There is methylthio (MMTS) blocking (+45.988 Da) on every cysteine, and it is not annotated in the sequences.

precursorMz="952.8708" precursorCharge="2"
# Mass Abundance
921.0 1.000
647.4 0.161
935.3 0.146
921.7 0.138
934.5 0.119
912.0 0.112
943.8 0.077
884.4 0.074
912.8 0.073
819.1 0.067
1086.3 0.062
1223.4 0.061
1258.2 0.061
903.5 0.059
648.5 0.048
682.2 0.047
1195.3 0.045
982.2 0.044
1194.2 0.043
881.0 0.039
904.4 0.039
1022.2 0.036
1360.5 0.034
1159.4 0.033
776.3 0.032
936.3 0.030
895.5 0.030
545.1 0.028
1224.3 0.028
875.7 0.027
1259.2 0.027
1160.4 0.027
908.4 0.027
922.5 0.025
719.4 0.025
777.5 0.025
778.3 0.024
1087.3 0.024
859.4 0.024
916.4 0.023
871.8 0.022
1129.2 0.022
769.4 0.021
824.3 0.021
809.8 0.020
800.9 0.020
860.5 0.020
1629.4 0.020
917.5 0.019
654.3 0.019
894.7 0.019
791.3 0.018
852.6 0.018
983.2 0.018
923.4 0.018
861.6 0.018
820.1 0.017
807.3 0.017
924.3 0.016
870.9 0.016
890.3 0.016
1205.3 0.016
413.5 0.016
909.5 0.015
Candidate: HCEEHHYM[+15.9949]EPHHTR [0.99]
Modifications: oxidation on M8
Formula: C78H109N27O24S3
Error: -1.6 ppm
Bonds covered: 8 of 13
Precursor neutral mass: 1903.727 Da
Residues the ladder does not order: P10-R14
What each peak is:
* 545.1 = b4
* 647.4 = y5
* 648.5 = y5+i
* 682.2 = b5
* 776.3 = y6
* 809.8 = y12^2
* 819.1 = b6
* 820.1 = b6+i
* 884.4 = y13^2
* 943.8 = precursor-H2O^2
* 982.2 = b7
* 983.2 = b7+i
* 1086.3 = y8
* 1087.3 = y8+i
* 1129.2 = b8
* 1223.4 = y9
* 1224.3 = y9+i
* 1258.2 = b9
* 1259.2 = b9+i
* 1360.5 = y10

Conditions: Taxonomy: Bemisia tabaci. Whole-body proteomes of nine laboratory-reared whitefly populations from two cryptic species (MEAM1 and MED) differing in their ability to transmit Tomato yellow leaf curl virus were compared. The aim was to find insect and bacterial symbiont proteins associated with efficient virus transmission, with three biological and three technical replicates per population. Sample details: material: whole adult insects; medium: cotton seedlings. Protease: trypsin. The data come from LTQ Orbitrap Velos. The fragment scans are low resolution (about ±0.5 m/z).